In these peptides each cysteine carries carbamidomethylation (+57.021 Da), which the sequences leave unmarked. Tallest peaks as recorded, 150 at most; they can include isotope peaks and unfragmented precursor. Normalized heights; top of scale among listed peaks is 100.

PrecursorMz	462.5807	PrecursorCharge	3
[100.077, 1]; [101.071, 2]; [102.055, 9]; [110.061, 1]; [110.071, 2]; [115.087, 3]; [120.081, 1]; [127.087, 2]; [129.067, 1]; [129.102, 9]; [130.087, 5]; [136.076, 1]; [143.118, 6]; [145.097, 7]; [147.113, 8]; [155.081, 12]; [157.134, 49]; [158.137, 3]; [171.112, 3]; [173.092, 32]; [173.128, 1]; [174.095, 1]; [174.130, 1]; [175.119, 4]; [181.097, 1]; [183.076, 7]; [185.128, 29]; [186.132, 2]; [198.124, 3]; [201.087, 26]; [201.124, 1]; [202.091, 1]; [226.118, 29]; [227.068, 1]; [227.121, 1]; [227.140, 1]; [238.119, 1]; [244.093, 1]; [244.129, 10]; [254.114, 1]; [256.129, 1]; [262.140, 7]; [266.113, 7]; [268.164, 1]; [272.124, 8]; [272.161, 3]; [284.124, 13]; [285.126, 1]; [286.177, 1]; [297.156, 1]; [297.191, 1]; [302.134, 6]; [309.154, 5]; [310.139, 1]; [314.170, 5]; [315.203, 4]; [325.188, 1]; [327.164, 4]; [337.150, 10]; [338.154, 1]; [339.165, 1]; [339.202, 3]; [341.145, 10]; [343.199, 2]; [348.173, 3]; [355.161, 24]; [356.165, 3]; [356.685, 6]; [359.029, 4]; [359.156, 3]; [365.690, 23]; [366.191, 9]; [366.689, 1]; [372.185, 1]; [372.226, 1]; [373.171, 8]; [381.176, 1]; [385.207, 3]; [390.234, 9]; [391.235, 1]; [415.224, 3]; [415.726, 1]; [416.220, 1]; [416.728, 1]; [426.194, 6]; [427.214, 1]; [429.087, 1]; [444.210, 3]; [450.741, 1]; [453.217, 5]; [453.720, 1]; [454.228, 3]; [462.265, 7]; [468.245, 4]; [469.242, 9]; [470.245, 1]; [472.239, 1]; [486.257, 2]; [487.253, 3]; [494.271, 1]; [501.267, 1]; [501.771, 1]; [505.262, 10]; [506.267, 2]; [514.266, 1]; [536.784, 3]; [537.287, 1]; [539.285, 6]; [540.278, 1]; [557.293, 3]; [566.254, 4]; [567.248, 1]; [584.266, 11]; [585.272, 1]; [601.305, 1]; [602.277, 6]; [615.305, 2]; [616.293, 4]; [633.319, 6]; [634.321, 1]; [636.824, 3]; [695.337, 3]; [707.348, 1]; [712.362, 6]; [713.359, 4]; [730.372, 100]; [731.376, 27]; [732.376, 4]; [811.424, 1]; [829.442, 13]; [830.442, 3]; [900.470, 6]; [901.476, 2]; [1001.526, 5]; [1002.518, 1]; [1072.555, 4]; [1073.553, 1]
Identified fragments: 101.071 (Imm-Q); 102.055 (Imm-E); 129.102 (y1-18); 130.087 (y1-17); 143.118 (int. AV-28); 145.097 (int. AT-28); 147.113 (y1); 155.081 (int. AT-18); 157.134 (a2); 158.137 (a2 13C); 171.112 (int. AV); 173.092 (int. AT); 174.095 (int. AT 13C); 183.076 (int. AE-18); 185.128 (b2); 186.132 (b2 13C); 198.124 (int. PQ-28); 201.087 (int. AE); 202.091 (int. AE 13C); 226.118 (int. PQ); 227.121 (int. PQ 13C); 244.093 (int. QD); 244.129 (y2-18); 254.114 (int. AEA-18); 262.140 (y2); 268.164 (int. AVP); 272.124 (int. AEA); 272.161 (int. TAV); 284.124 (int. EAT-18); 285.126 (int. EAT-18 13C); 286.177 (a3); 302.134 (int. EAT); 314.170 (b3); 325.188 (int. VPQ); 341.145 (int. PQD); 343.199 (int. ATAV); 356.685 (y6-18^2); 359.156 (int. DKD); 365.690 (y6^2); 366.191 (y6^2 13C); 366.689 (y6^2 13C2); 372.185 (int. QDK); 372.226 (y3-18); 373.171 (int. AEAT); 385.207 (b4); 390.234 (y3); 391.235 (y3 13C); 415.224 (y7^2); 415.726 (y7^2 13C); 450.741 (y8^2); 468.245 (b5-18); 469.242 (int. PQDK); 470.245 (int. PQDK 13C); 486.257 (b5); 487.253 (y4-18); 501.267 (y9^2); 501.771 (y9^2 13C); 505.262 (y4); 506.267 (y4 13C); 536.784 (y10^2); 537.287 (y10^2 13C); 539.285 (b6-18); 557.293 (b6); 584.266 (int. PQDKD); 585.272 (int. PQDKD 13C); 601.305 (y11^2); 615.305 (y5-18); 616.293 (y5-17); 633.319 (y5); 634.321 (y5 13C); 636.824 (y12^2); 712.362 (y6-18); 713.359 (y6-18 13C); 730.372 (y6); 731.376 (y6 13C); 732.376 (y6 13C2); 811.424 (y7-18); 829.442 (y7); 830.442 (y7 13C); 900.470 (y8); 901.476 (y8 13C); 1001.526 (y9); 1072.555 (y10); 1073.553 (y10 13C)
Suggested sequence: LAEATAVPQDKDK 0.99
PTMs: none
Molecular formula: C59H100N16O22
Calculated mass: 1384.7198 Da
Mass error: +0.3 ppm
Share of listed intensity explained: 82%
Cleavages seen: 12 of 12
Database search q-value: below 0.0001
Protein match: Tetratricopeptide repeat protein (MXAN_5319, Q1D1K3)
Location: 587-599
Organism: Myxococcus xanthus

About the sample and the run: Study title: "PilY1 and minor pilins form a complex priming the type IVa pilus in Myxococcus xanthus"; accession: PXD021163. The sample was taken from Myxococcus xanthus DK 1622. The sample: strain: DK1622 derivative. The digestion used trypsin. Instrument: Q Exactive.